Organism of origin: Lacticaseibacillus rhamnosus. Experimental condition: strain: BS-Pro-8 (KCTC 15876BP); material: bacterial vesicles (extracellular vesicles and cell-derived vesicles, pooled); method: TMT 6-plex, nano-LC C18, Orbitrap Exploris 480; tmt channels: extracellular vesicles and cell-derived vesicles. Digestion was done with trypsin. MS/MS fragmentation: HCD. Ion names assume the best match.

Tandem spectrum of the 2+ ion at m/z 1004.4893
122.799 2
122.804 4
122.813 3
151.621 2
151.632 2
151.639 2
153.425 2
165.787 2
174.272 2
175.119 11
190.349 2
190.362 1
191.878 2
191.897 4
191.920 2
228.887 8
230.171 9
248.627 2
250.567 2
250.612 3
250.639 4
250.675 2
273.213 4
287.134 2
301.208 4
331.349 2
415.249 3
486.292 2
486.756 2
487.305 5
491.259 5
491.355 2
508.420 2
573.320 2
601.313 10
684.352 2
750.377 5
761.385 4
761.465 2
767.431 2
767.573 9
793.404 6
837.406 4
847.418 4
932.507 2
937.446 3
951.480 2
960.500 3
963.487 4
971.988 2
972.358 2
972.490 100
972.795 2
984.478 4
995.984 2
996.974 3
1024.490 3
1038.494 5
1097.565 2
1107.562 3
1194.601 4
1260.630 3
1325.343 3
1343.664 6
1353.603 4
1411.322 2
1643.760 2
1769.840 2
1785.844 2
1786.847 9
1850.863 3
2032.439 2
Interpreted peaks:
* 175.119 = y1
* 230.171 = whole tag
* 273.213 = a1
* 287.134 = y2-NH3
* 301.208 = b1
* 415.249 = b2
* 486.292 = b3
* 573.320 = a4
* 601.313 = b4
* 684.352 = b5-CH4SO
* 750.377 = y6
* 837.406 = y7
* 847.418 = b6-CH4SO
* 960.500 = b7-CH4SO
* 972.490 = precursor-CH4SO 2+
* 984.478 = y8
* 995.984 = precursor-NH3 2+
* 1024.490 = b7
* 1097.565 = y9
* 1107.562 = b8-CH4SO
* 1194.601 = b9-CH4SO
* 1260.630 = y10
* 1343.664 = y11-CH4SO
* 1643.760 = y14-CH4SO
Best candidate: (+229.16)-ANADM(+15.99)YLFSPYSVER
Est. probability: 0.99
Other contenders: -
Mods: a TMT 6/10/11-plex tag on the N-terminus and oxidation on M5; Chemical formula: C87[13C]4H135N20[15N]O28S; Monoisotopic mass: 2006.9611 Da; Error: +1.5 ppm; Intensity explained: 57%; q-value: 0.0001; Neutral mass: 2006.964 Da; Order taken from the database: P10-E14